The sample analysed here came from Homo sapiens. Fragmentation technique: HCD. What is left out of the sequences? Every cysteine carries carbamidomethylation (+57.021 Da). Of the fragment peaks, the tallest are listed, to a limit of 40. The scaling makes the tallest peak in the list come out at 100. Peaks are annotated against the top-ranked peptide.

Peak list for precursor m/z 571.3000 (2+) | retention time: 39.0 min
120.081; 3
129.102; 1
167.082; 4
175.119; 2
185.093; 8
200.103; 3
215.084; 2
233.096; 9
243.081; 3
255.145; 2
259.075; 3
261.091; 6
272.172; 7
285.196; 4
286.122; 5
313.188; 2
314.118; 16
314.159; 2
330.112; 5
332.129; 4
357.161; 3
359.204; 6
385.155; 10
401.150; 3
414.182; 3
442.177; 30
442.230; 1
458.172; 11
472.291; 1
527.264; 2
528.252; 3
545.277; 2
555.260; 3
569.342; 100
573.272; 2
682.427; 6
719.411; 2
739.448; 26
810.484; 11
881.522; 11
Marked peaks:
- y1 +R, 175.119
- y2 +P, 272.172
- y3 +S, 359.204
- y4 +L, 472.291
- y5 +P, 569.342
- y6 +L, 682.427
- y7 +G, 739.448
- y8 +A, 810.484
- y9 +A, 881.522
- b2 +Q(deam)M, 261.091
- b3 +A, 332.129
- b6 +AGL, 573.272
- y2-NH3, 255.145
- b2-H2O, 243.081
- b3-H2O, 314.118
- b4-H2O, 385.155
- b5-H2O, 442.177
- b6-H2O, 555.260
- a2, 233.096
- a6, 545.277
- internal SP-H2O, 167.082
- internal SP, 185.093
- internal AAG, 200.103
- internal AAGL, 313.188
Ranked matches:
  Q(deam)MAAGLPLSPR [0.90]
Chemical formula: C49H84N14O15S; Backbone bonds with an ion: 9 of 10